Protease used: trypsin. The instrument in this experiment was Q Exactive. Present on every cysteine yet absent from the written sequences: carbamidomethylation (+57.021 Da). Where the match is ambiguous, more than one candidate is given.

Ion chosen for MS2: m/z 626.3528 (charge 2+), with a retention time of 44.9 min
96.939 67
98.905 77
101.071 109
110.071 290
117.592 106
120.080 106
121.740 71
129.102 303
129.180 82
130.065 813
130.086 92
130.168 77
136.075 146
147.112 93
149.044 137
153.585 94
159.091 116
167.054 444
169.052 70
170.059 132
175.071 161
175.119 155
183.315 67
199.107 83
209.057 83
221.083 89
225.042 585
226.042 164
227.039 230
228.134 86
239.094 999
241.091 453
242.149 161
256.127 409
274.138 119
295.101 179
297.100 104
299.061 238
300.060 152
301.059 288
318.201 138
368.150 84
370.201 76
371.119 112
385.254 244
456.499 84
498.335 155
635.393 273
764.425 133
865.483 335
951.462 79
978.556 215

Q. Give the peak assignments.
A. 175.12 [y1] | 385.25 [y3] | 498.34 [y4] | 635.39 [y5] | 318.20 [y5²⁺] | 764.43 [y6] | 865.48 [y7] | 978.56 [y8] | 175.07 [b2] | 274.14 [b3] | 256.13 [b3-H2O] | 110.07 [H immonium]

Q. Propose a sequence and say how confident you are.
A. SSVLTEHLPIR
Confidence: confident
Runners-up: none in contention

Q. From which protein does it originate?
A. Vitamin B12-dependent ribonucleotide reductase (nrdJ, A0A0K2GCN6), residues 1094 to 1104.

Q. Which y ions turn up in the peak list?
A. y1, y3, y4, y5, y6, y7 and y8.